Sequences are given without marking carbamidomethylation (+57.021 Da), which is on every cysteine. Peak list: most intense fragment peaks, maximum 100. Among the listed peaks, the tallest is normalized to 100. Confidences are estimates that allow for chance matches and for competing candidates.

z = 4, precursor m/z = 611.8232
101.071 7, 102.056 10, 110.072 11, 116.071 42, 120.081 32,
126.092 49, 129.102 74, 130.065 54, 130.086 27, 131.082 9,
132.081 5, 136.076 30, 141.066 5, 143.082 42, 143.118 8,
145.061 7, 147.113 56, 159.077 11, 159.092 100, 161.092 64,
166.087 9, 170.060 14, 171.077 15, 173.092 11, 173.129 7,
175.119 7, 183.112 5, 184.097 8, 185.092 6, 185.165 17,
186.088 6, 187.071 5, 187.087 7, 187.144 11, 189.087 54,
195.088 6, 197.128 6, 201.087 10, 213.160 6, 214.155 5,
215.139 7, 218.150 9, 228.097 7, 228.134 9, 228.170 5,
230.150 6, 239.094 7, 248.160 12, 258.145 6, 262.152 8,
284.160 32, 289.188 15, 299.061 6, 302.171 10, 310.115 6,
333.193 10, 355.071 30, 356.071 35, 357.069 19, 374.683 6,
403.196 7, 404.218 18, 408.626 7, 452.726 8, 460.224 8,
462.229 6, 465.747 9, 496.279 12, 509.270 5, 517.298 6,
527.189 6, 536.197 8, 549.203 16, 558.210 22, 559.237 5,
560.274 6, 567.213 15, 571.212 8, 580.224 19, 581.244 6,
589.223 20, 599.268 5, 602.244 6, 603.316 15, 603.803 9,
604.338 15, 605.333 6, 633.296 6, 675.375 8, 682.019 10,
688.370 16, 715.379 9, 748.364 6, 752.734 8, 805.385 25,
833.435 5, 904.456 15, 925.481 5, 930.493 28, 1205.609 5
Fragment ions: 147.113: y1+ +K, 218.150: y2+ +A, 289.188: y3+ +A, 404.218: y4+ +D, 517.298: y5+ +I, 604.338: y6+ +S, 675.375: y7+ +A, 833.435: y9+ +SA, 930.493: y10+ +P, 465.747: y10++, 496.279: y14+++, 925.481: y17++ +DTF, 682.019: y19+++ +GH, 752.734: y21+++ +LV, 189.087: b2+ +ST, 302.171: b3+ +L, 129.102: y1-H2O+, 130.086: y1-NH3+, 171.077: b2-H2O+, 284.160: b3-H2O+, 161.092: a2+, 310.115: internal GHD, 110.072: Imm-H, 120.081: Imm-F
First choice: STLVGHDTFTK[Succinyl]VKPSAASIDAAK, probability 0.40; alternatively STLVGHDTFTKVK[Succinyl]PSAASIDAAK, probability 0.40
Measured neutral mass: 2443.264 Da

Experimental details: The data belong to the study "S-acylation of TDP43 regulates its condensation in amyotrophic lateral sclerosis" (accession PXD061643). Taxon: Homo sapiens. Conditions of this sample: strain: SH-SY5Y; material: cells; genotype: control vector; extract: streptavidin pull-down. Digestion enzyme: trypsin. Precursors were fragmented using HCD; instrument: Q Exactive.